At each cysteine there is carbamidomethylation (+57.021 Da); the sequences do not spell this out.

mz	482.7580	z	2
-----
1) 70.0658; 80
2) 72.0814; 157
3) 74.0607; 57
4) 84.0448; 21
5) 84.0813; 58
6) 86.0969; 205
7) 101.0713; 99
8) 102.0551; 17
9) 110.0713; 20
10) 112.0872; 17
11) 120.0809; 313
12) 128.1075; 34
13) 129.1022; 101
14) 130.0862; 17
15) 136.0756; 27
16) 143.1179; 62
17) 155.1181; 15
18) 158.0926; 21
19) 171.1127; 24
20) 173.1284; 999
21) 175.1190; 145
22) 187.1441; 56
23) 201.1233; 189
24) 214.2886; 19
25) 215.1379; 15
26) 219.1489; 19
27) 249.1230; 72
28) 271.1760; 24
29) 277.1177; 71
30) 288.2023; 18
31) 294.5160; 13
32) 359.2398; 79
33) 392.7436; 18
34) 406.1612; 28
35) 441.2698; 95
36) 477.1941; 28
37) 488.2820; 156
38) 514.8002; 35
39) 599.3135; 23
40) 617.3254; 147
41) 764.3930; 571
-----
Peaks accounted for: y1 +R = 175.1190, y2 +I = 288.2023, y3 +A = 359.2398, y4 +E = 488.2820, y5 +E = 617.3254, y6 +F = 764.3930, b2 +TV = 201.1233, y1-NH3 = 158.0926, y2-NH3 = 271.1760, y5-H2O = 599.3135, a1 = 74.0607, a2 = 173.1284, internal FE-CO = 249.1230, internal FE = 277.1177, internal FEE = 406.1612, internal FEEA = 477.1941, immonium V = 72.0814, immonium E-H2O = 84.0448, immonium L/I = 86.0969, immonium E = 102.0551, immonium R-NH3 = 112.0872, immonium F = 120.0809
Candidate peptides:
1) TVFEEAIR, probability 0.99
Modifications: none | Calculated mass: 963.5025 Da | Mass error: -1.1 ppm | Bond coverage: 6 of 7 | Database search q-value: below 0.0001 | Order not fixed by the main ion series: T1-V2

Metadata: Sample origin: Dreissena polymorpha. Digestion protease: trypsin. Instrument for these spectra: Q Exactive HF.